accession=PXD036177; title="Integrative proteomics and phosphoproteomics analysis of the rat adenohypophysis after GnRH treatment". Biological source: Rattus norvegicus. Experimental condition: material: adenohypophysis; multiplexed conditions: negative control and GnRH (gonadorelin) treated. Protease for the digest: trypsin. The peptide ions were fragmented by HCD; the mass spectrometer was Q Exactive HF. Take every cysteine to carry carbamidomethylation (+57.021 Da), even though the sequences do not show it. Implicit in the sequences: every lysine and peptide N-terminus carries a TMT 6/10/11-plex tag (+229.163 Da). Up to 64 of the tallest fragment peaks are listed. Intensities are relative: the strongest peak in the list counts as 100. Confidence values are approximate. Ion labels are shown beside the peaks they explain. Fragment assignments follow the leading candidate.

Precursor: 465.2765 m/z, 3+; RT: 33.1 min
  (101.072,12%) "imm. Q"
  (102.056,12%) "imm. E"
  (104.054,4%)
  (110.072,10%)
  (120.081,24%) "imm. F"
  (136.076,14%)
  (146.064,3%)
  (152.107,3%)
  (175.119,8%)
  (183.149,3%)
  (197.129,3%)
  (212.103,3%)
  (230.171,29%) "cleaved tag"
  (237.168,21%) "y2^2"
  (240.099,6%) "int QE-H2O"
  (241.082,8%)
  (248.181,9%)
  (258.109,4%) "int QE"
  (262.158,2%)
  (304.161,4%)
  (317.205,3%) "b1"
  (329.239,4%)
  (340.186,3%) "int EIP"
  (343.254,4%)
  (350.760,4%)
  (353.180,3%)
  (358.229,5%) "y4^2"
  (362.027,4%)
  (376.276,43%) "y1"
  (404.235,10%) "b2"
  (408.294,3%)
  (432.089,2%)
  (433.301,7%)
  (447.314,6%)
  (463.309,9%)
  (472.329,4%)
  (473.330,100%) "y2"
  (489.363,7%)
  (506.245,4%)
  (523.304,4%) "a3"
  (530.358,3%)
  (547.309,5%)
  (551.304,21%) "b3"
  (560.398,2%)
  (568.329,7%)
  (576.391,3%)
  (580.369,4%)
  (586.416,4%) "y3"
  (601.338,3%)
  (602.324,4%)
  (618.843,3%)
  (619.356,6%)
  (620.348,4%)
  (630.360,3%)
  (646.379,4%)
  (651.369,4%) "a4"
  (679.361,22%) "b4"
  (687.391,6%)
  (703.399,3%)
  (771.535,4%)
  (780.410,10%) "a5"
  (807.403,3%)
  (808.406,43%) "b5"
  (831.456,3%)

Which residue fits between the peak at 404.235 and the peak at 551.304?
A gap of 147.069 fits phenylalanine (F), residue mass 147.068.

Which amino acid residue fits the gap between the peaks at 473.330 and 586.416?
Peak-to-peak difference 113.086; matches leucine or isoleucine (L/I), residue mass 113.084.

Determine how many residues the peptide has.
The peptide is 8 residues long.

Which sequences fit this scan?
1. SSFQEIPK: 0.99

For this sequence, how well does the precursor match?
Compared with the calculated m/z (465.2746), the error amounts to +4.2 ppm.